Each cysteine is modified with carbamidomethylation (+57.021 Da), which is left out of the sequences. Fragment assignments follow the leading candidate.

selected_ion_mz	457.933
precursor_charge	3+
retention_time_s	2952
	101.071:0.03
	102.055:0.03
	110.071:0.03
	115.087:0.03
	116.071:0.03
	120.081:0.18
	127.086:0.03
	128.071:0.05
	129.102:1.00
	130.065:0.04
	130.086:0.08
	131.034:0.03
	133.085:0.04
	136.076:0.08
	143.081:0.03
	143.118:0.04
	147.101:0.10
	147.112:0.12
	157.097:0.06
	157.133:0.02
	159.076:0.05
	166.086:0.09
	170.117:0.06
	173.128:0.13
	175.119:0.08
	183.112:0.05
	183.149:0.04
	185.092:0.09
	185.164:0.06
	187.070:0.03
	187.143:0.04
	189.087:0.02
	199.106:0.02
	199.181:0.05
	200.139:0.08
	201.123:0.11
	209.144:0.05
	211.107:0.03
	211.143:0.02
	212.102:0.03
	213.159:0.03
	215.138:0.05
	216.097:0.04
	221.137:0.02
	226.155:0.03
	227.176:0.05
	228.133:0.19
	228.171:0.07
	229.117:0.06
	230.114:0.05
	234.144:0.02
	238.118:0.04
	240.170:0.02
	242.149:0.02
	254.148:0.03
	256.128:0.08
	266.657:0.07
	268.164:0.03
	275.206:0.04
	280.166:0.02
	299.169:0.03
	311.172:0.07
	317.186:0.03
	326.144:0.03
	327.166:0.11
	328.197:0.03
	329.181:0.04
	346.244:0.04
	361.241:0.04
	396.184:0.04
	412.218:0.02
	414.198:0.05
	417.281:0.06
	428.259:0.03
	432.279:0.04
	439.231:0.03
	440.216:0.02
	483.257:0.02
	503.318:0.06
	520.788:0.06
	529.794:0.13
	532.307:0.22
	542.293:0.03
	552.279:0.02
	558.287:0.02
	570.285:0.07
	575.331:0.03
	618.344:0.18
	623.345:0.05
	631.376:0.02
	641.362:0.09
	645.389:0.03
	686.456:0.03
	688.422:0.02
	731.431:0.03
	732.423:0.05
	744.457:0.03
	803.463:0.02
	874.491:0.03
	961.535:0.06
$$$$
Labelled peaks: [(147.11, "y1"), (187.14, "y3^2"), (803.46, "y7"), (874.49, "y8"), (961.54, "y9"), (529.79, "y10^2"), (213.16, "b2"), (129.10, "y1-H2O"), (130.09, "y1-NH3"), (520.79, "y10-H2O^2"), (185.16, "a2"), (102.06, "Imm-E")]
Ranking:
- VLTPSAVSDELIK [possible]
- VVGQISGLQETLK [unlikely]
The fragments do not clearly separate these candidates.
Precursor neutral mass: 1370.777 Da

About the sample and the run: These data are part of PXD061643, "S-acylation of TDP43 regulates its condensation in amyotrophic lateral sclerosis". Material from Homo sapiens was analysed. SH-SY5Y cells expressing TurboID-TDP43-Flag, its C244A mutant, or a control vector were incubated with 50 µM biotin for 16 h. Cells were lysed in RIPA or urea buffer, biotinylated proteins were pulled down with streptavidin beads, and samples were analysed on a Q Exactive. Recorded for this sample: strain: SH-SY5Y; material: cells; genotype: TurboID-TDP43 wild type; extract: streptavidin pull-down. Digestion: trypsin. Fragment spectra were generated by HCD and measured on Q Exactive.